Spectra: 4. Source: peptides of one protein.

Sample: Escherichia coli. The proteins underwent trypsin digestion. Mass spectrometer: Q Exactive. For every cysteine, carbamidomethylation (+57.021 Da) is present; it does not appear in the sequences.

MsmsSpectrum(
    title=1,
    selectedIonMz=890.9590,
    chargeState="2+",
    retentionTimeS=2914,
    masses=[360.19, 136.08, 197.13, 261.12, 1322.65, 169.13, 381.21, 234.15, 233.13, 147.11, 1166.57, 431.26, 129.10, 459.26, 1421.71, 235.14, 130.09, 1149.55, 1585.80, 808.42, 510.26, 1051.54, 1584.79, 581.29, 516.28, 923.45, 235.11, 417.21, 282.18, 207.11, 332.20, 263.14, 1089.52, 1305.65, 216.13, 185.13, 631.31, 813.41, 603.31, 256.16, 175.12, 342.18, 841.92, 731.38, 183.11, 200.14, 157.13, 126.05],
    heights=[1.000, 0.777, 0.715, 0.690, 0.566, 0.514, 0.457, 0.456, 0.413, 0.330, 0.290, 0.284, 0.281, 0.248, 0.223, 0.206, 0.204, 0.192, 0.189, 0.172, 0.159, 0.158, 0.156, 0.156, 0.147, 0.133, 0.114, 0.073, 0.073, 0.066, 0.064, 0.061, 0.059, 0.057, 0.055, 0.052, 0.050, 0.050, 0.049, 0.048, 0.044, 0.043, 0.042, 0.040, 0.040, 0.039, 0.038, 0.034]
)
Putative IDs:
* VPYVGVDKDNLAEFSK (high)
Fragment assignments:
y1: 147.11
y2: 234.15
y3: 381.21
y4: 510.26
y5: 581.29
y7: 808.42
y8: 923.45
y9: 1051.54
y10: 1166.57
y12: 1322.65
y14: 1584.79
b2: 197.13
b3: 360.19
b4: 459.26
b5: 516.28
y1-H2O: 129.10
y1-NH3: 130.09
y2-H2O: 216.13
b3-H2O: 342.18
a2: 169.13
a3: 332.20
a4: 431.26
internal LA-CO: 157.13
internal LA: 185.13
internal FS-CO: 207.11
internal PY-CO: 233.13
internal FS: 235.11
internal YV-CO: 235.14
internal VGV: 256.16
internal PY: 261.12
internal YV: 263.14
internal PYVG: 417.21
internal PYVGVD: 631.31
imm Y: 136.08
y14 13C: 1585.80

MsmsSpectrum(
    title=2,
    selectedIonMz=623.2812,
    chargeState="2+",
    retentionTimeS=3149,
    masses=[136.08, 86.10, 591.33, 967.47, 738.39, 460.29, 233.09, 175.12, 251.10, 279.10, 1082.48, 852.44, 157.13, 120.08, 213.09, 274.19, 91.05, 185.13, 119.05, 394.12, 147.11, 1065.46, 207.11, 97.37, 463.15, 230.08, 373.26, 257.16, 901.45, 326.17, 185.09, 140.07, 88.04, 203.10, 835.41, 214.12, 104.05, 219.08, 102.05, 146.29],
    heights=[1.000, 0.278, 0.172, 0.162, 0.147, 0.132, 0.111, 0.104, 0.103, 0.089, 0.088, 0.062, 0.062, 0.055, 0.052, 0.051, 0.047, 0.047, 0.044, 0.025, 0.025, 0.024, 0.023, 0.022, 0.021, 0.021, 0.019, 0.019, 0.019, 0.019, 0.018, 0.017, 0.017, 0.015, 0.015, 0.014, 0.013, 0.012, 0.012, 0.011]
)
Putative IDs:
* YDDNFMSVVR (high)
Fragment assignments:
y1: 175.12
y2: 274.19
y3: 373.26
y4: 460.29
y5: 591.33
y6: 738.39
y7: 852.44
y8: 967.47
y9: 1082.48
b2: 279.10
b3: 394.12
y2-NH3: 257.16
y7-NH3: 835.41
y9-NH3: 1065.46
a2: 251.10
internal MS: 219.08
internal DN: 230.08
imm D: 88.04
imm M: 104.05
imm F: 120.08
imm Y: 136.08

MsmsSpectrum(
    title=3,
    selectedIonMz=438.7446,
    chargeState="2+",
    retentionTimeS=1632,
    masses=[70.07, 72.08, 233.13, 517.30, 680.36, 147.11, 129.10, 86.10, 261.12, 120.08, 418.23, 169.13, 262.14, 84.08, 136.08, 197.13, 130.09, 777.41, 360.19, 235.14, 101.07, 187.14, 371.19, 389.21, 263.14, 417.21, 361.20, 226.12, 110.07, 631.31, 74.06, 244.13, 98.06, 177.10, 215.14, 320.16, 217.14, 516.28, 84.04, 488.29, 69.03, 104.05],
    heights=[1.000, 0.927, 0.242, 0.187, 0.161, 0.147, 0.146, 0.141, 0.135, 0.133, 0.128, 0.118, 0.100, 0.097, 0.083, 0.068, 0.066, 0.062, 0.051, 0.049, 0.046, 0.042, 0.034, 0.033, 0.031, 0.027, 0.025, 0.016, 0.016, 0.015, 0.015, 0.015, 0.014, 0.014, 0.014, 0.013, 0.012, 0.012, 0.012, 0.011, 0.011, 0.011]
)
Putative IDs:
* VPYVGVDK (high)
Fragment assignments:
y1: 147.11
y2: 262.14
y3: 361.20
y4: 418.23
y5: 517.30
y6: 680.36
y7: 777.41
y7^2: 389.21
b2: 197.13
b3: 360.19
b5: 516.28
y1-H2O: 129.10
y1-NH3: 130.09
y2-H2O: 244.13
a2: 169.13
internal PY-CO: 233.13
internal YV-CO: 235.14
internal PY: 261.12
internal YV: 263.14
internal YVG: 320.16
internal VGVD: 371.19
internal PYVG: 417.21
internal PYVGVD: 631.31
imm P: 70.07
imm V: 72.08
imm K-NH3: 84.08
imm Y: 136.08

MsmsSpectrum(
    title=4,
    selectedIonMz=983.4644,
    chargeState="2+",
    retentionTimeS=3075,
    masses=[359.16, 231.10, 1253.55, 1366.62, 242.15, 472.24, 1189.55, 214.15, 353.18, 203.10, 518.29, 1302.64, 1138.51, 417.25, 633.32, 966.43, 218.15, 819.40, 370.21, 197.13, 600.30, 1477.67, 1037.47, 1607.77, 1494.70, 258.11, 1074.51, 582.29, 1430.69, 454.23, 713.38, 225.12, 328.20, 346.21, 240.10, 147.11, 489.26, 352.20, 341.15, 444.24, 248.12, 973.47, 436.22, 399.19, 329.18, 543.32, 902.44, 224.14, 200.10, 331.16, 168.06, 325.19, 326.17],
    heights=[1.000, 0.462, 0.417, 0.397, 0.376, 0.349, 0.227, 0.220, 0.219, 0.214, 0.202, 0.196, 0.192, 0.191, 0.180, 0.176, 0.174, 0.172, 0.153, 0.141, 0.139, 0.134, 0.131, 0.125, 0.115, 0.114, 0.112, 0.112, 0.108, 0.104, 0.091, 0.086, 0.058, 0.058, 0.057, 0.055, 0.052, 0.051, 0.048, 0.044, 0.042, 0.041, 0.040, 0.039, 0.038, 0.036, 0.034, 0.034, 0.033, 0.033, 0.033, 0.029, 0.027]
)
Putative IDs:
* TEQLQLDTAM(ox)WDTAQAK (high)
Fragment assignments:
y1: 147.11
y2: 218.15
y3: 346.21
y4: 417.25
y5: 518.29
y6: 633.32
y7: 819.40
y8: 966.43
y9: 1037.47
y10: 1138.51
y11: 1253.55
y12: 1366.62
y13: 1494.70
y14: 1607.77
b2: 231.10
b3: 359.16
b4: 472.24
b5: 600.30
b6: 713.38
y3-H2O: 328.20
y3-NH3: 329.18
y8-CH4SO: 902.44
y9-CH4SO: 973.47
y10-CH4SO: 1074.51
y11-CH4SO: 1189.55
y12-CH4SO: 1302.64
y13-CH4SO: 1430.69
y13-NH3: 1477.67
b3-H2O: 341.15
b4-H2O: 454.23
b5-H2O: 582.29
a2: 203.10
a3: 331.16
a4: 444.24
internal AQ: 200.10
internal QL-CO: 214.15
internal EQ-H2O: 240.10
internal QL: 242.15
internal EQ: 258.11
internal QLQ: 370.21

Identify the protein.
D-galactose/methyl-galactoside binding periplasmic protein MglB (mglB, P0AEE5).

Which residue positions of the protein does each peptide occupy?
YDDNFMSVVR (35-44), TEQLQLDTAMWDTAQAK (196-212), VPYVGVDK (316-323), VPYVGVDKDNLAEFSK (316-331).

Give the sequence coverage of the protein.
43 of 332 amino acid residues (13%).